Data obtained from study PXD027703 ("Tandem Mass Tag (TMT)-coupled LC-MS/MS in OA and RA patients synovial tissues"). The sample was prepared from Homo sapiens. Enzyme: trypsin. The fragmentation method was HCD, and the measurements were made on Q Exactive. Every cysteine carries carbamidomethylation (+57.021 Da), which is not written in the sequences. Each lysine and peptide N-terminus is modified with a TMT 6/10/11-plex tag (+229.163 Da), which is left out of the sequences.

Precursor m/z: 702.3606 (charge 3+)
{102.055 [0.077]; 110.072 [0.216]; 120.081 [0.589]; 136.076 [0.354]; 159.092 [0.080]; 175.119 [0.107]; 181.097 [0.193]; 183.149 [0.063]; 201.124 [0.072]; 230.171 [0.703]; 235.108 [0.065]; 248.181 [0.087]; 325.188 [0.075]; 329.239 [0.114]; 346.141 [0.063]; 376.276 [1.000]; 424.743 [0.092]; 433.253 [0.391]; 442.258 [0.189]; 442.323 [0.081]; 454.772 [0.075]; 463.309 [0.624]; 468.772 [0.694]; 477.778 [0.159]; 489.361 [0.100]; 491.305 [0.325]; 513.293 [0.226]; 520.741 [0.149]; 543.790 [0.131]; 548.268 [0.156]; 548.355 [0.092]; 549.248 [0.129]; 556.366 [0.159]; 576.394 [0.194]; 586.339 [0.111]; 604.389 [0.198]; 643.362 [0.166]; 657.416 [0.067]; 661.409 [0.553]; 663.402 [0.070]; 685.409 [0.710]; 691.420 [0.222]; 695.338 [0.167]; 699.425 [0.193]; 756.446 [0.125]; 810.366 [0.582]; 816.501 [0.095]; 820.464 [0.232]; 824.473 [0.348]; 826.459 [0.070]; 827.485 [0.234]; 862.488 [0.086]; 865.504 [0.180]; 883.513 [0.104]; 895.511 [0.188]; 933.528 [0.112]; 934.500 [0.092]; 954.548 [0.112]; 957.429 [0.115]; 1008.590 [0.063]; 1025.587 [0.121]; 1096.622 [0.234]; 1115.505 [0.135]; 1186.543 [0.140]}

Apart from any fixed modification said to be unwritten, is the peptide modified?
The answer is no.

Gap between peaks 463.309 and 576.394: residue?
Peak-to-peak difference 113.085; matches leucine or isoleucine (L/I), residue mass 113.084.

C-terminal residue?
Lysine (K)

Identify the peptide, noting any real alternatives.
TCGFDFTGAVEDISK (prob. 0.99)

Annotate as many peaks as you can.
376.276	y1
463.309	y2
576.394	y3
691.420	y4
820.464	y5
548.268	b3
695.338	b4
810.366	b5
957.429	b6
1115.505	b8
1186.543	b9
102.055	immonium E
120.081	immonium F
230.171	cleaved tag
Likely co-fragmented peptide: VINEPTAAALAYGLDK (3+), giving b2 442.323, y2 491.305, b3 556.366, y3 604.389, y4 661.409, b4 685.409, y5 824.473, b6 883.513, y6 895.511, b7 954.548, y7 1008.590, b8 1025.587, b9 1096.622